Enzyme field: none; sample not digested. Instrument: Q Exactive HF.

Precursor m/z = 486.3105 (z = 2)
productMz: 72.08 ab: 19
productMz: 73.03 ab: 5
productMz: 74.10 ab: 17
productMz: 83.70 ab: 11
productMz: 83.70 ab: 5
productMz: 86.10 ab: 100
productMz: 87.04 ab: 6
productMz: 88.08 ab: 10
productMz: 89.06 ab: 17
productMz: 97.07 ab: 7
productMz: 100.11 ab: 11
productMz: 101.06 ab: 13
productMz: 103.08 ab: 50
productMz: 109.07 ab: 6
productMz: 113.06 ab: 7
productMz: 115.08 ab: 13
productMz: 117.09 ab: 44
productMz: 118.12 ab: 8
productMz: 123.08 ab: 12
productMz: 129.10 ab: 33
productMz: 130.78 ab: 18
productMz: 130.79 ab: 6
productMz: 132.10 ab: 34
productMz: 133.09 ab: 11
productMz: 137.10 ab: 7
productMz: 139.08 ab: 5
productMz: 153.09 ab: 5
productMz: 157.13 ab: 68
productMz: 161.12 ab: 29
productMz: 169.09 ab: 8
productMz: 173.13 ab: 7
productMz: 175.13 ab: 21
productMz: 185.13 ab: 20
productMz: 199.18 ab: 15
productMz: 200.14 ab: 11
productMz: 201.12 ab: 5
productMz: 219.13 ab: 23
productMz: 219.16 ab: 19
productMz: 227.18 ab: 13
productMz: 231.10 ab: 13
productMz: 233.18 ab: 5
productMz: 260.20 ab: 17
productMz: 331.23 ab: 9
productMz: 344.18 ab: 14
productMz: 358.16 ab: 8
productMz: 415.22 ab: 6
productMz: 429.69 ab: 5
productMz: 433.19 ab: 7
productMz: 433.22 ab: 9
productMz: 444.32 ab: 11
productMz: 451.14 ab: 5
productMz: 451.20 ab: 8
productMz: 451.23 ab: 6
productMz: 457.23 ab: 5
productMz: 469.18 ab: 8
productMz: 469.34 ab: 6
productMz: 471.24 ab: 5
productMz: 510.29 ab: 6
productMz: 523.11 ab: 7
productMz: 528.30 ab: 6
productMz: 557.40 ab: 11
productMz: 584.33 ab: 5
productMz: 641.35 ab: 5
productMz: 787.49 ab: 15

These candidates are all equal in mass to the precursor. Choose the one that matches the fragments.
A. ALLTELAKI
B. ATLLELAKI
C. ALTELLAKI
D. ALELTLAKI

The peptide is ALTELLAKI (C).

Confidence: 0.99
Identified fragments:
132.10  y1
260.20  y2
331.23  y3
444.32  y4
557.40  y5
787.49  y7
185.13  b2
415.22  b4
528.30  b5
510.29  b5-H2O
157.13  a2
344.18  internal-LTE
86.10  L/I immonium